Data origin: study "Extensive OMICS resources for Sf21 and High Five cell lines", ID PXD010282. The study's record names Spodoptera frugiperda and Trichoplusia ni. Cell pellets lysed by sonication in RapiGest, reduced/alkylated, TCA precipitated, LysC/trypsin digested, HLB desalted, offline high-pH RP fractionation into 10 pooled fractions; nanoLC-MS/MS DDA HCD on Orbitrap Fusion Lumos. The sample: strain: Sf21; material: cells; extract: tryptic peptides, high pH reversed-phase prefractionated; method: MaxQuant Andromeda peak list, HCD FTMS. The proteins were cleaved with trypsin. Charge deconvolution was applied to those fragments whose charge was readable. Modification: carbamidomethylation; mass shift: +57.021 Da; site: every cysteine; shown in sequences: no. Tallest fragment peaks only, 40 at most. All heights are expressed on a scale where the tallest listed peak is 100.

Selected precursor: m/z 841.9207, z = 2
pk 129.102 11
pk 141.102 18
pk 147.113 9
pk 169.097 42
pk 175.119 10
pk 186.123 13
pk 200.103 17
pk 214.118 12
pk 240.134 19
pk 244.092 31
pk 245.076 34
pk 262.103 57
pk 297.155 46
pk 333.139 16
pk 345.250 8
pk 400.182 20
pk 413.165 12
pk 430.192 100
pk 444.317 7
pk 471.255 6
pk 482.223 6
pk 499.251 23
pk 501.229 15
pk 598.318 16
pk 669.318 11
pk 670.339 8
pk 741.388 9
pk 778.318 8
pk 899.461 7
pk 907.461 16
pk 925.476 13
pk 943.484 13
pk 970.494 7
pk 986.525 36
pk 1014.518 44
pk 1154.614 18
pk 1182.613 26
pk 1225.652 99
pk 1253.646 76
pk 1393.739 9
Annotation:
262.103,y2 +QS[Formyl]
333.139,y3 +A
430.192,y4 +P
501.229,y5 +A
669.318,y7 +PA
741.388,b7
943.484,b9 +TT
1014.518,b10 +A
1182.613,b12 +PA
1253.646,b13 +A
244.092,y2-H2O
245.076,y2-NH3
413.165,y4-NH3
925.476,b9-H2O
499.251,b10-NH3²⁺
986.525,a10
1154.614,a12
1225.652,a13
141.102,internal AP-CO
169.097,internal AP
200.103,internal AQ
214.118,internal AAA
240.134,internal APA
297.155,internal PAQ
Suggested sequence: IREEAAATTAPAAPAQS[Formyl]
Posterior probability: 0.90
Modifications: formylation on S17; Theoretical neutral mass: 1681.8271 Da; Matched intensity: 83%; Cleavages seen: 7 of 16; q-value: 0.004; Protein's organism: Spodoptera frugiperda; Measured neutral mass: 1681.827 Da; Residues whose order the peaks leave open: I1-A7, P11-A12, Q16-S17